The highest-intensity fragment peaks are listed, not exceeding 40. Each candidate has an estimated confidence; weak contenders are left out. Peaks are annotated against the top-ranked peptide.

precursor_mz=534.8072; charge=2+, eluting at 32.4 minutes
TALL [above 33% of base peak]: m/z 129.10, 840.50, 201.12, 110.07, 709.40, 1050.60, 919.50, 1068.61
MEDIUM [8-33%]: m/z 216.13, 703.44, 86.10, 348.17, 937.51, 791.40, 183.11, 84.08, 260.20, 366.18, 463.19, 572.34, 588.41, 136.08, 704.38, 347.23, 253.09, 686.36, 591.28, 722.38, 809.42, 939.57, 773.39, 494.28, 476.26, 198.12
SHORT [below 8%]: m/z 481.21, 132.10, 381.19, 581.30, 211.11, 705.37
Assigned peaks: 84.08 -> immonium K-17; 86.10 -> immonium L/I; 110.07 -> immonium H; 132.10 -> y1; 198.12 -> internal SK-18; 201.12 -> a2; 211.11 -> b2-18; 216.13 -> internal SK; 253.09 -> internal HD; 260.20 -> y2; 347.23 -> y3; 348.17 -> b3-18; 366.18 -> b3; 381.19 -> internal HDK; 463.19 -> b4-18; 481.21 -> b4; 494.28 -> internal HDKL; 588.41 -> y5; 591.28 -> b5-18; 703.44 -> y6; 704.38 -> b6-18; 722.38 -> b6; 791.40 -> b7-18; 809.42 -> b7; 840.50 -> y7; 919.50 -> b8-18; 937.51 -> b8; 939.57 -> y8; 1068.61 -> prec
What it could be: {"EVHDKLSKL": 0.99}
Theoretical neutral mass: 1067.5975 Da
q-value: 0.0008
Source protein: Dystonin (DST, Q03001)
Organism: Homo sapiens
Observed mass: 1067.600 Da

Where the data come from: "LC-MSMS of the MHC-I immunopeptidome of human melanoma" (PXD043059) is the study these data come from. Taxon: Homo sapiens. Sample conditions: extract: MHC class I immunoprecipitated peptides. Proteolytic digestion was not part of the sample preparation. Data acquired on orbitrap.